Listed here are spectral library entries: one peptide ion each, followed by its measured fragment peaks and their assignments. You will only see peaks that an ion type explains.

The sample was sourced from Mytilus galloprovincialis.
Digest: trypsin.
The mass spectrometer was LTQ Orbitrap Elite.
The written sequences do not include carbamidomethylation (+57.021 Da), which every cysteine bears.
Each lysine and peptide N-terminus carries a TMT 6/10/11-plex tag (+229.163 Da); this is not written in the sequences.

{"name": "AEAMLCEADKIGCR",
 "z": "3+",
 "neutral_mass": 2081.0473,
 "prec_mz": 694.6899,
 "peaks": [[1450.722, 221, "y10"], [1337.647, 147, "y9"], [1220.547, 149, "b9"], [1177.615, 130, "y8"], [1048.567, 169, "y7"], [862.506, 127, "y5"], [745.408, 215, "b5"], [632.327, 506, "b4"], [501.287, 373, "b3"], [430.248, 253, "b2"], [301.207, 104, "b1"], [230.170, 1000, "whole tag"], [175.119, 147, "y1"]]}
Assignment confidence: confident, 99%

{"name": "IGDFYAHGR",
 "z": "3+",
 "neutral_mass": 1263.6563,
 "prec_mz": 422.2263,
 "peaks": [[662.370, 176, "b4"], [634.375, 73, "a4"], [603.303, 107, "y5"], [515.302, 1000, "b3"], [440.237, 279, "y4"], [400.276, 101, "b2"], [369.199, 134, "y3"], [352.173, 127, "y3-NH3"], [343.254, 51, "b1"], [315.260, 65, "a1"], [232.140, 133, "y2"], [230.170, 208, "whole tag"], [209.103, 139, "internal AH"], [195.088, 65, "internal HG"], [175.119, 77, "y1"], [136.076, 593, "Imm-Y"], [120.081, 433, "Imm-F"], [110.071, 309, "Imm-H"]]}
Assignment confidence: confident, 99%

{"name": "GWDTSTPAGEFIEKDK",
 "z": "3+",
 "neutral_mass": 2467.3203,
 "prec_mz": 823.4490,
 "peaks": [[1591.906, 209, "y10"], [1231.577, 133, "b10"], [1090.688, 111, "y5"], [977.600, 215, "y4"], [877.427, 301, "b6"], [849.429, 207, "a6"], [848.563, 110, "y3"], [776.379, 212, "b5"], [748.386, 109, "a5"], [588.297, 486, "b3"], [491.304, 94, "y2"], [376.276, 386, "y1"], [287.192, 95, "b1"], [230.170, 1000, "whole tag"], [159.091, 89, "Imm-W"], [120.081, 140, "Imm-F"]]}
Assignment confidence: confident, 99%

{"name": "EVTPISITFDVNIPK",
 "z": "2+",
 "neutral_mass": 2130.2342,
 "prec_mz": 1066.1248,
 "peaks": [[1545.827, 112, "b12"], [1332.730, 282, "b10"], [1162.669, 59, "y8"], [1070.625, 139, "b8"], [969.581, 144, "b7"], [951.571, 65, "b7-H2O"], [856.499, 281, "b6"], [838.485, 71, "b6-H2O"], [799.526, 61, "y5"], [769.469, 228, "b5"], [741.471, 76, "a5"], [700.458, 84, "y4"], [586.415, 47, "y3"], [559.330, 537, "b3"], [531.333, 74, "a3"], [473.329, 1000, "y2"], [458.281, 351, "b2"], [430.287, 177, "a2"], [376.276, 129, "y1"], [364.151, 79, "internal TFD"], [359.213, 370, "b1"], [331.218, 125, "a1"], [298.177, 91, "internal VTP"], [280.167, 56, "internal VTP-H2O"], [230.171, 416, "whole tag"]]}
Assignment confidence: confident, 99%